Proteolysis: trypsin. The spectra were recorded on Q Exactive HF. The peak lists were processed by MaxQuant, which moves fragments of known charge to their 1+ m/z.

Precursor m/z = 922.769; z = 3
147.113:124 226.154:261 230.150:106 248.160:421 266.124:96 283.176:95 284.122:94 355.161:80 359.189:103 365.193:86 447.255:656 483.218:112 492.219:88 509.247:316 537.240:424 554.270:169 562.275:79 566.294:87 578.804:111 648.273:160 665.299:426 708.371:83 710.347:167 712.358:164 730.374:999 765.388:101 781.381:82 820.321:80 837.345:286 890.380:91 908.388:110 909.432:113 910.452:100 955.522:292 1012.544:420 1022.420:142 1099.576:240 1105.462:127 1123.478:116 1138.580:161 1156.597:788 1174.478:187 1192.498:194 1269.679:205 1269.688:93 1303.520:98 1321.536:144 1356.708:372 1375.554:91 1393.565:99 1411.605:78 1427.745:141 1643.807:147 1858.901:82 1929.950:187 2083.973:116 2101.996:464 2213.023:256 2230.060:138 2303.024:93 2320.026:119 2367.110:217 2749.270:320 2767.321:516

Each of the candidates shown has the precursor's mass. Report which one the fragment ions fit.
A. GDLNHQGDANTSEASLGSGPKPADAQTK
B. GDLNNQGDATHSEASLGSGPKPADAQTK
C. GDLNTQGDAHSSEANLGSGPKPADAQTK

Select A (GDLNHQGDANTSEASLGSGPKPADAQTK). Looking at matched b and y ions, we get 26 for A, 17 for B and 13 for C.

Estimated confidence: confident
Assignments: 147.113 -> y1 | 248.160 -> y2 | 447.255 -> y4 | 562.275 -> y5 | 730.374 -> y7 | 955.522 -> y9 | 1012.544 -> y10 | 1099.576 -> y11 | 1156.597 -> y12 | 578.804 -> y12^2+ | 1269.679 -> y13 | 1356.708 -> y14 | 1427.745 -> y15 | 1643.807 -> y17 | 1858.901 -> y19 | 1929.950 -> y20 | 2101.996 -> y22 | 2230.060 -> y23 | 2367.110 -> y24 | 537.240 -> b5 | 665.299 -> b6 | 837.345 -> b8 | 908.388 -> b9 | 1022.420 -> b10 | 1123.478 -> b11 | 2320.026 -> b24 | 230.150 -> y2-H2O | 359.189 -> y3-NH3 | 712.358 -> y7-H2O | 1138.580 -> y12-H2O | 2083.973 -> y22-H2O | 2213.023 -> y23-NH3 | 648.273 -> b6-NH3 | 820.321 -> b8-NH3 | 890.380 -> b9-H2O | 1105.462 -> b11-H2O | 1192.498 -> b12-H2O | 1321.536 -> b13-H2O | 1393.565 -> b14-NH3 | 2303.024 -> b24-NH3 | 509.247 -> a5 | 226.154 -> internal-PK | 266.124 -> internal-HQ | 283.176 -> internal-GPK | 284.122 -> internal-PAD | 355.161 -> internal-PADA | 365.193 -> internal-LNH | 483.218 -> internal-PADAQ